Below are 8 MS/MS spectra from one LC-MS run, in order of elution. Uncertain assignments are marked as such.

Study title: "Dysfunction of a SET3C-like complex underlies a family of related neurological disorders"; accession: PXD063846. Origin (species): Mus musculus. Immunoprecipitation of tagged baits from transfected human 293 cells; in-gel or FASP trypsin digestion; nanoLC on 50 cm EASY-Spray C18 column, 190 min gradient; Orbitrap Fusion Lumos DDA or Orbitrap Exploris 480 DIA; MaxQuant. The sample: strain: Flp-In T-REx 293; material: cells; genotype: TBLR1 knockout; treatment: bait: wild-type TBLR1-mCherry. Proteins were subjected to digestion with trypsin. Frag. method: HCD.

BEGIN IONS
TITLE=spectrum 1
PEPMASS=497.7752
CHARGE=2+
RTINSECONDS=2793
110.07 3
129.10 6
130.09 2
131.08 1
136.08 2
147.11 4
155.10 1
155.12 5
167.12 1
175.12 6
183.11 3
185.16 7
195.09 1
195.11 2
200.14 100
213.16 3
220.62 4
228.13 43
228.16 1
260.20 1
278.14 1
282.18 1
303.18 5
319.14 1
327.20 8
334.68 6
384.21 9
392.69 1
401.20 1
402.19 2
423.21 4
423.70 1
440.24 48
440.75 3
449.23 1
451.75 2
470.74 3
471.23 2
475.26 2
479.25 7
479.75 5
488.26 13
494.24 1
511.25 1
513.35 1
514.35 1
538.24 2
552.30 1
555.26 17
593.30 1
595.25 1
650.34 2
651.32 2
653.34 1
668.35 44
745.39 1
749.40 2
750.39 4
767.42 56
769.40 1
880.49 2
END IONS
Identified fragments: [(110.07, "imm. H"), (175.12, "y1"), (185.16, "LV-28 internal"), (195.09, "HG internal"), (200.14, "a2"), (213.16, "LV internal"), (220.62, "y4^2"), (228.13, "b2"), (278.14, "y5^2"), (303.18, "y3"), (327.20, "b3"), (334.68, "y6^2"), (384.21, "y7^2"), (423.21, "y4-17"), (440.24, "y4"), (440.75, "y8^2"), (538.24, "y5-17"), (555.26, "y5"), (650.34, "y6-18"), (651.32, "y6-17"), (668.35, "y6"), (749.40, "b7"), (750.39, "y7-17"), (767.42, "y7"), (880.49, "y8")]
Possible peptides:
1. (cam)-GLVLDHGAR (prob. 85%)
2. something unlisted (prob. 15%)
Mods: carbamidomethylation on the N-terminus
Calculated mass: 993.5356 Da
Backbone bonds with an ion: 8 of 8

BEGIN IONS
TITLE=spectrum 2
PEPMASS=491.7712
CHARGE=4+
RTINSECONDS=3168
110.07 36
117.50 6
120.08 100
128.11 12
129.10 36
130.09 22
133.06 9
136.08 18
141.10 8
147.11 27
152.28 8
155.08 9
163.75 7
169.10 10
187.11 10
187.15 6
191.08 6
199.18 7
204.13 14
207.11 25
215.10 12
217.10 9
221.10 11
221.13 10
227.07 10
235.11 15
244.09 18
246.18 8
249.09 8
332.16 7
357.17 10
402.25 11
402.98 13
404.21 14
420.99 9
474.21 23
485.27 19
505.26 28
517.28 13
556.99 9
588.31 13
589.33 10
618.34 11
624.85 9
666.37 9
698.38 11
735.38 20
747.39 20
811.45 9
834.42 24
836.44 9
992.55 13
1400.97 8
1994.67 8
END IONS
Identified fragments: [(129.10, "y1-18"), (130.09, "y1-17"), (147.11, "y1"), (187.11, "a2"), (204.13, "y2"), (215.10, "b2"), (357.17, "DQI internal"), (404.21, "y9-17^2"), (485.27, "y5"), (589.33, "y12^2"), (624.85, "y13^2"), (666.37, "y14-64^2"), (698.38, "y14^2"), (811.45, "y16^2"), (992.55, "y11")]
Possible peptides:
1. VDQIIM(ox)AK(cam)PAGGPKPPSGK (prob. 70%)
2. something unlisted (prob. 30%)

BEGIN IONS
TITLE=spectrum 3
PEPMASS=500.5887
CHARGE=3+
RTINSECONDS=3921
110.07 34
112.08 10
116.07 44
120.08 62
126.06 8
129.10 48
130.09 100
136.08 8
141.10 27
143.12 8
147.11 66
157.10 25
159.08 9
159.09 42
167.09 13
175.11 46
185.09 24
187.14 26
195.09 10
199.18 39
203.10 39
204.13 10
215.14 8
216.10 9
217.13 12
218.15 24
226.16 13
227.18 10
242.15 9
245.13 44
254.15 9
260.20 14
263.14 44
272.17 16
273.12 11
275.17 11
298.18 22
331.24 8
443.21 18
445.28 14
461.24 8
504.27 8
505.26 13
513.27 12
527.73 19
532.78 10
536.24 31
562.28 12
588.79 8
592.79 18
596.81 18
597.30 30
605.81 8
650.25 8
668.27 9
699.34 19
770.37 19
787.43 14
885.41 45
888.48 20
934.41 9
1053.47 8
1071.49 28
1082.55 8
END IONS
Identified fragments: [(110.07, "imm. H"), (129.10, "y1-18"), (130.09, "y1-17"), (147.11, "y1"), (159.08, "TG internal"), (159.09, "imm. W"), (175.11, "a2"), (185.09, "b2-18"), (187.14, "TI-28 internal"), (199.18, "II-28 internal"), (203.10, "b2"), (215.14, "TI internal"), (218.15, "y2"), (227.18, "II internal"), (298.18, "b3-18"), (443.21, "y8^2"), (461.24, "y4"), (527.73, "y9-17^2"), (536.24, "y9^2"), (562.28, "y5"), (592.79, "y10^2"), (699.34, "y6"), (770.37, "y7"), (885.41, "y8"), (1053.47, "y9-18"), (1071.49, "y9")]
Possible peptides:
1. TTIIWDAHTGE(cam)AK (prob. 60%)
2. TTIIWDAH(cam)TGEAK (prob. 15%)
3. something unlisted (prob. 25%)
The fragments leave the site open.

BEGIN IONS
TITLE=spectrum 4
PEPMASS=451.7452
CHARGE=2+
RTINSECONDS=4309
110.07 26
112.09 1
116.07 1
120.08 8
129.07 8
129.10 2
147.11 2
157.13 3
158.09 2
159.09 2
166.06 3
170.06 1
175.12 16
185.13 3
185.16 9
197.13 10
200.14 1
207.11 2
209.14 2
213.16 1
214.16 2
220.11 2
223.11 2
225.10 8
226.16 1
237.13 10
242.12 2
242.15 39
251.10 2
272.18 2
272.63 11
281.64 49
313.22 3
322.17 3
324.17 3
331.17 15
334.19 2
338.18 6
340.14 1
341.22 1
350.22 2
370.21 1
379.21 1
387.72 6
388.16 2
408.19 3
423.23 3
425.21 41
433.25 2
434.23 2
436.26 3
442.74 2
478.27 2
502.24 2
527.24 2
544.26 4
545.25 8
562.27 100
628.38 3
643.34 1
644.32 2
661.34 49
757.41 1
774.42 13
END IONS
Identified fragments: [(110.07, "imm. H"), (112.09, "imm. R-17"), (129.07, "b2"), (157.13, "AL-28 internal"), (158.09, "y1-17"), (175.12, "y1"), (185.13, "AL internal"), (185.16, "LV-28 internal"), (209.14, "VH-28 internal"), (213.16, "LV internal"), (214.16, "a3"), (223.11, "SY-28 internal"), (225.10, "HS internal"), (237.13, "VH internal"), (242.15, "b3"), (251.10, "SY internal"), (272.63, "y4-18^2"), (281.64, "y4^2"), (313.22, "a4"), (322.17, "y5-18^2"), (324.17, "VHS internal"), (331.17, "y5^2"), (338.18, "y2"), (341.22, "b4"), (350.22, "LVH internal"), (379.21, "y6-17^2"), (387.72, "y6^2"), (388.16, "HSY internal"), (408.19, "y3-17"), (423.23, "y7^2"), (425.21, "y3"), (442.74, "p-18^2"), (478.27, "b5"), (544.26, "y4-18"), (545.25, "y4-17"), (562.27, "y4"), (644.32, "y5-17"), (661.34, "y5"), (774.42, "y6")]
Possible peptides:
1. GALVHSYR (prob. 99%)
Mods: none
Calculated mass: 901.4770 Da
Backbone bonds with an ion: 7 of 7
Organism: Mus musculus

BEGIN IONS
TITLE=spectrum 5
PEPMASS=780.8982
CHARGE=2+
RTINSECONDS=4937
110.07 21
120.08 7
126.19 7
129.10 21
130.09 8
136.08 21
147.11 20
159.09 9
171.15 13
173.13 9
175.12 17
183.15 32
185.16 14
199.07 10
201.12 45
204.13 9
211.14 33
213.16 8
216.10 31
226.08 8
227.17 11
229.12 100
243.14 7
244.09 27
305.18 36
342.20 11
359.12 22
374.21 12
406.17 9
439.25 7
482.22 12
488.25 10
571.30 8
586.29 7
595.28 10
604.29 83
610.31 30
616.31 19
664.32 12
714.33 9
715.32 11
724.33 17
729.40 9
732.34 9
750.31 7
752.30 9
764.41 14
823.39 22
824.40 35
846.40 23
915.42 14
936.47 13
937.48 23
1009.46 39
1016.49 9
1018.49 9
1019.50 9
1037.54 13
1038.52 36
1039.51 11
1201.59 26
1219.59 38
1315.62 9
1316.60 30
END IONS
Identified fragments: nothing assigned
Possible peptides: not identified

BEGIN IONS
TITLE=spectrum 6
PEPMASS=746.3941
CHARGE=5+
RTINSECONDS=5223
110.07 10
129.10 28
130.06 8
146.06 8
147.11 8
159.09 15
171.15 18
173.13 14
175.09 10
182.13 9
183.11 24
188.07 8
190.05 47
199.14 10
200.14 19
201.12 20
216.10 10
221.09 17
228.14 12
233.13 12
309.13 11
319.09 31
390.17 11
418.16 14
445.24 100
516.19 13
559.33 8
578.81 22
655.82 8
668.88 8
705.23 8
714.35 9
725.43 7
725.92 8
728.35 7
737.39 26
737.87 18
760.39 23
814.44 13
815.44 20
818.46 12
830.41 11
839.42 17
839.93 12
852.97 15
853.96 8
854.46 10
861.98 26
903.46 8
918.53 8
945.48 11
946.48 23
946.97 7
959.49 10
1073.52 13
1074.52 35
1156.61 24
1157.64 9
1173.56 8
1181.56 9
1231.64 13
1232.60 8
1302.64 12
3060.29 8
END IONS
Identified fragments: [(129.10, "y1-18"), (147.11, "y1"), (201.12, "y4-17^2"), (668.88, "b12^2"), (725.43, "b13^2"), (760.39, "y14^2"), (818.46, "b15^2"), (830.41, "y16-18^2"), (839.42, "y16^2"), (852.97, "b16-18^2"), (861.98, "b16^2"), (903.46, "y17^2"), (918.53, "b17^2"), (946.97, "y18^2"), (1181.56, "y11")]
Possible peptides:
1. KTPEVVQSTRPIIEGSISQGTPIKFDN(deam)NSGQSAIK (prob. 30%)
2. KTPEVVQSTRPIIEGSISQGTPIKFDNN(deam)SGQSAIK (prob. 30%)
3. KTPEVVQSTRPIIEGSISQGTPIKFDNNSGQ(deam)SAIK (prob. 20%)
4. something unlisted (prob. 20%)
The fragments leave the site open.
Organism: Mus musculus

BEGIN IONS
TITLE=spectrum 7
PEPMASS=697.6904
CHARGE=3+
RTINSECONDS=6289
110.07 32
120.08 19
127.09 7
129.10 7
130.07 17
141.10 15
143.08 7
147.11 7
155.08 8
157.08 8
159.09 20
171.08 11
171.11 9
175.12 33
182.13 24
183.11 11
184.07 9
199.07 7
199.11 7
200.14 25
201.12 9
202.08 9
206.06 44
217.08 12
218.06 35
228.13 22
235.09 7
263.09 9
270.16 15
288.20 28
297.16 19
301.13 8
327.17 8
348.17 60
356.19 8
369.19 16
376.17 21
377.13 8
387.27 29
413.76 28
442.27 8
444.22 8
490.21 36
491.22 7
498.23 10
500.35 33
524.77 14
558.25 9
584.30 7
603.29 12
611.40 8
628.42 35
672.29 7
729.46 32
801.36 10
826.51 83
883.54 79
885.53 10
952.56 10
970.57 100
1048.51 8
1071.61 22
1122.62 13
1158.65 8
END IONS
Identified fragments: [(175.12, "y1"), (218.06, "b1"), (288.20, "y2"), (387.27, "y3"), (442.27, "y8^2"), (603.29, "b5"), (801.36, "b7-17"), (883.54, "y8"), (1071.61, "y10"), (1158.65, "y11")]
Possible peptides:
1. (cam)-C(cam)LGSKQSDSSTPKPSSVLR (prob. 35%)
2. something unlisted (prob. 65%)

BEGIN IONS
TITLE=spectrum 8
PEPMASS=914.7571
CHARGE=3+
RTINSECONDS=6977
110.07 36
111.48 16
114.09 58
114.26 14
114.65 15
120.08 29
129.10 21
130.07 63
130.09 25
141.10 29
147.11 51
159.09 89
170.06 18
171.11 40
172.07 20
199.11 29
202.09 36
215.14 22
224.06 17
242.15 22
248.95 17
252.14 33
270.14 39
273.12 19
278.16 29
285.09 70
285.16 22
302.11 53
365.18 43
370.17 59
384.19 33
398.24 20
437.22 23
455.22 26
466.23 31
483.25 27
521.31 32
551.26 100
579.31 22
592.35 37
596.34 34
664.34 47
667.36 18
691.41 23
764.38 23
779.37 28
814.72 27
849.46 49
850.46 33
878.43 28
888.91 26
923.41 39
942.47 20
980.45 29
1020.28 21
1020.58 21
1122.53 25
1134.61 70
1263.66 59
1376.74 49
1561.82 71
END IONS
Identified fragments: [(129.10, "y1-18"), (130.09, "y1-17"), (147.11, "y1"), (159.09, "imm. W"), (273.12, "TGN internal"), (278.16, "y2"), (285.16, "GNL internal"), (302.11, "b2"), (365.18, "y3"), (370.17, "PTGN internal"), (398.24, "GNLL internal"), (483.25, "PTGNL internal"), (551.26, "y4"), (596.34, "PTGNLL internal"), (664.34, "y5"), (849.46, "y6"), (923.41, "y15^2")]
Possible peptides:
1. WDPTGNLLASC(cam)SDDM(ox)TLK(cam)IWSMK (prob. 40%)
2. something unlisted (prob. 60%)